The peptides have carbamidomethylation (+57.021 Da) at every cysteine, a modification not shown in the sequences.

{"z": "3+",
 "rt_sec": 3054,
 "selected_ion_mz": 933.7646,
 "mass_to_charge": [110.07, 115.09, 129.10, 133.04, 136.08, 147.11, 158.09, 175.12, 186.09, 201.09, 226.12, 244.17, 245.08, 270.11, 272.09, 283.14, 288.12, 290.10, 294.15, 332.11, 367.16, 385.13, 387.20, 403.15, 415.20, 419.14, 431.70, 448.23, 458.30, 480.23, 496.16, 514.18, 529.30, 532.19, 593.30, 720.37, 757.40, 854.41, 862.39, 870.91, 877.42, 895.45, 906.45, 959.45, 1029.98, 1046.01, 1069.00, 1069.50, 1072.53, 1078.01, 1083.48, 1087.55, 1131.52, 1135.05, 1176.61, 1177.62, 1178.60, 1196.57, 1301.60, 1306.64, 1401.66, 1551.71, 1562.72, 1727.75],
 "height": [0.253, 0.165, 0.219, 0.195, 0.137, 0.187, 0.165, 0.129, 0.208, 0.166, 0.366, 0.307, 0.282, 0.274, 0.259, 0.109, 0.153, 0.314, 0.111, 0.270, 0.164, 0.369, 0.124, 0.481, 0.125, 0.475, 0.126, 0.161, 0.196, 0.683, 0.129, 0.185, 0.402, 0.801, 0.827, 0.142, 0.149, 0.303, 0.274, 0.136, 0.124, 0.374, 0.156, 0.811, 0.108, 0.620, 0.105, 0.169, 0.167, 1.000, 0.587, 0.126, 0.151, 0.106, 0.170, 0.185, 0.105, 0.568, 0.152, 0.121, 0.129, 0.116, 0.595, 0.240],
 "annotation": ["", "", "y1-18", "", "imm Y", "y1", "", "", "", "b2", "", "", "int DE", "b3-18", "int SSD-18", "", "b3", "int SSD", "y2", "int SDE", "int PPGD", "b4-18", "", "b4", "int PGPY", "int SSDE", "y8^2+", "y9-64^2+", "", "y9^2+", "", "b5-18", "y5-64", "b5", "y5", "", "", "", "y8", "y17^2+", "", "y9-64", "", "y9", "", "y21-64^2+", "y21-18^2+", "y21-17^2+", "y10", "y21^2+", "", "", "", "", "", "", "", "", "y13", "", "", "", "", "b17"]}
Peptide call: [Acetyl]-ASSDELPGPYPARDGGDIPPGDPTTM[Oxidation]K - 0.99
Monoisotopic mass: 2798.2705 Da; Precursor mass error: +0.5 ppm; Matched intensity: 64%; Backbone bonds with an ion: 13 of 26; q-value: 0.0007; Neutral mass: 2798.272 Da

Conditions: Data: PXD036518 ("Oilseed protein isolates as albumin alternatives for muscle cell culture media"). The sample: organism: Brassica napus; material: rapeseed protein isolate; extract: alkaline extraction, acid precipitation, soluble at pH 7.2, ultrafiltration 3 kDa. Protein digestion was performed with trypsin. Run on Orbitrap Exploris 480, fragmented with HCD.